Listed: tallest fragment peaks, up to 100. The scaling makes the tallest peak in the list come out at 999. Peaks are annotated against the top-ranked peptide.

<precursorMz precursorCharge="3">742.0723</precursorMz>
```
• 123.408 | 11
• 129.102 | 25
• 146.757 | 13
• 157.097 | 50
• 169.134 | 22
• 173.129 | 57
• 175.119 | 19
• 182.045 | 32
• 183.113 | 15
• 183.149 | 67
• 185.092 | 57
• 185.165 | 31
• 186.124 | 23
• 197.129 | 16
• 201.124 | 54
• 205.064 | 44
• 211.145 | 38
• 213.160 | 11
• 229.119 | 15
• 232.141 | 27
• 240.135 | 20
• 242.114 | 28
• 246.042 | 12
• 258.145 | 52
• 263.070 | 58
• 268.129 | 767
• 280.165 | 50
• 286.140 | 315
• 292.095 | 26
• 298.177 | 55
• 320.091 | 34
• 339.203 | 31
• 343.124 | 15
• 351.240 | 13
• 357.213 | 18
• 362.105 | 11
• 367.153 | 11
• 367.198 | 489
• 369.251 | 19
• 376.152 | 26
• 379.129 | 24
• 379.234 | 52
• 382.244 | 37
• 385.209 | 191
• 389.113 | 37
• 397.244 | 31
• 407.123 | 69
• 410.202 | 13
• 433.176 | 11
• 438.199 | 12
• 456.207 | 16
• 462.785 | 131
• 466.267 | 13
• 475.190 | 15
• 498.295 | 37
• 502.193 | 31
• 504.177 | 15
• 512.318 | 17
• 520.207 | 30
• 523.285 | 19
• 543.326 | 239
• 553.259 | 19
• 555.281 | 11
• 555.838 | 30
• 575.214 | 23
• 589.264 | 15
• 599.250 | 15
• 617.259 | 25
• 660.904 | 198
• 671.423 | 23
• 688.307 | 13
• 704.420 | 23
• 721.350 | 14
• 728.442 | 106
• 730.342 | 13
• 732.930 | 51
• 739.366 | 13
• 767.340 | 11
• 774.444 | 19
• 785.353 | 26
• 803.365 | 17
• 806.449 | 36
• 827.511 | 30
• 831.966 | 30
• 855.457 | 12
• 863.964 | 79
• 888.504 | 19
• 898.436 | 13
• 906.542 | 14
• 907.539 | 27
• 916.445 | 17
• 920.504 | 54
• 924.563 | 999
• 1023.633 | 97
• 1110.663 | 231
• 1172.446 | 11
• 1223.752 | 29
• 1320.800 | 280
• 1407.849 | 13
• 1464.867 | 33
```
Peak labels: y1 = 175.119 | y2 = 232.141 | y5 = 543.326 | y6 = 671.423 | y7 = 728.442 | y8 = 827.511 | y9 = 924.563 | y9²⁺ = 462.785 | y10 = 1023.633 | y10²⁺ = 512.318 | y11 = 1110.663 | y11²⁺ = 555.838 | y12 = 1223.752 | y13 = 1320.800 | y13²⁺ = 660.904 | y14²⁺ = 704.420 | y15 = 1464.867 | y15²⁺ = 732.930 | y16²⁺ = 806.449 | y17²⁺ = 863.964 | y18²⁺ = 920.504 | b2 = 185.092 | b3 = 286.140 | b4 = 385.209 | b5 = 498.295 | y9-NH3 = 907.539 | y16-CH4SO²⁺ = 774.444 | y17-CH4SO²⁺ = 831.966 | y18-CH4SO²⁺ = 888.504 | b3-H2O = 268.129 | b4-H2O = 367.198 | a2 = 157.097 | a3 = 258.145 | a4 = 357.213 | internal VP-CO = 169.134 | internal VT-CO = 173.129 | internal VT-H2O = 183.113 | internal PI-CO = 183.149 | internal VI-CO = 185.165 | internal GK = 186.124 | internal VP = 197.129 | internal VT = 201.124 | internal M[+15.9949]G = 205.064 | internal PI = 211.145 | internal VI = 213.160 | internal ID = 229.119 | internal GSP = 242.114 | internal DM[+15.9949] = 263.070 | internal SPI-H2O = 280.165 | internal M[+15.9949]GS = 292.095 | internal SPI = 298.177 | internal DM[+15.9949]G = 320.091 | internal IDM[+15.9949] = 376.152 | internal PVGK = 382.244 | internal PISV = 397.244 | internal DM[+15.9949]GS = 407.123 | internal IDM[+15.9949]G = 433.176
Best candidate: [+27.9949]-GVTVIDM[+15.9949]GSPISVPVGKPTLGR (85%); or something unlisted (15%)
Chemical formula: C97H166N26O31S
Calculated monoisotopic mass: 2223.1933 Da
Backbone bonds with an ion: 18 of 21
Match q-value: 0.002
Protein match: ATP synthase subunit beta (atpB, A0A6B7ILI1)
Position in protein: 77-98
Precursor neutral mass: 2223.195 Da
Residues the ladder does not order: G1-V2, P18-L20

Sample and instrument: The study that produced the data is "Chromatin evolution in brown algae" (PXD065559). The study surveys histone post-translational modifications across brown algae and an outgroup to trace chromatin evolution. Histones from fertile gametophytes of several species were profiled by mass spectrometry to identify modifications, alongside ChIP-seq and RNA-seq. Sample details: organism: Undaria pinnatifida; medium: Provasoli enriched seawater; extract: acid-extracted histones, in-gel trypsin digest; method: Orbitrap Astral, data-dependent acquisition. Enzymatic digestion was performed using trypsin. The technique used to fragment the peptides was HCD.